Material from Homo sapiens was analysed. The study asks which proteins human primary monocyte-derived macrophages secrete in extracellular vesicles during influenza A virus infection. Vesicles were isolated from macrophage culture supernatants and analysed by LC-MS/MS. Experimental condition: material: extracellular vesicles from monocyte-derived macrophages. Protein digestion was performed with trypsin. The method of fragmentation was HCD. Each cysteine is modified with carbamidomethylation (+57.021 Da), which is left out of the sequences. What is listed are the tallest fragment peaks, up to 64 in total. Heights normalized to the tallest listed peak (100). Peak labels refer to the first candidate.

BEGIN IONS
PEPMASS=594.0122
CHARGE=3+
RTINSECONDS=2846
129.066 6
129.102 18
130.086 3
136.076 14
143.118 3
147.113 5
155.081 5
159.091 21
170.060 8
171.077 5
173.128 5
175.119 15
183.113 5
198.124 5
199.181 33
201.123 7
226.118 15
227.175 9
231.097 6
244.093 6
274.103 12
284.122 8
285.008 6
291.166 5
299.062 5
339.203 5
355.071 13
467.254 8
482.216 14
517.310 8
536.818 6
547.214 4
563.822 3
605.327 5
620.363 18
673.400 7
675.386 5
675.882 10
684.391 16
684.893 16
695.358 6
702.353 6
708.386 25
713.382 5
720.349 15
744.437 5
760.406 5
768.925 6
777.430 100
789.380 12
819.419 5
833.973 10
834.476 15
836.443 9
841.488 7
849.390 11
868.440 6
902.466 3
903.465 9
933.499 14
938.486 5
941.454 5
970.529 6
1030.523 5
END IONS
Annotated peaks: y1 = 175.119 | y4 = 517.310 | y6 = 673.400 | y7 = 744.437 | y8 = 841.488 | y9 = 970.529 | y10++ = 563.822 | y11++ = 620.363 | y12++ = 684.391 | y13++ = 777.430 | y14++ = 833.973 | b2 = 227.175 | y12-H2O++ = 675.386 | y12-NH3++ = 675.882 | y13-NH3++ = 768.925 | a2 = 199.181 | int(AG) = 129.066 | int(PAG) = 226.118 | Imm-W = 159.091 | y12++ M+1 = 684.893 | y14++ M+1 = 834.476
Likeliest peptide: LIWQLREPAGVQTLR
Estimated confidence: 99%
Next best: none found
Modifications: none | Chemical formula: C81H134N24O21 | Precursor error: -0.4 ppm | Intensity explained: 49% | Bond coverage: 11 of 14 | Protein's organism: Homo sapiens | Observed mass: 1779.015 Da | Order not shown by the fragments: G10-V11, Q12-L14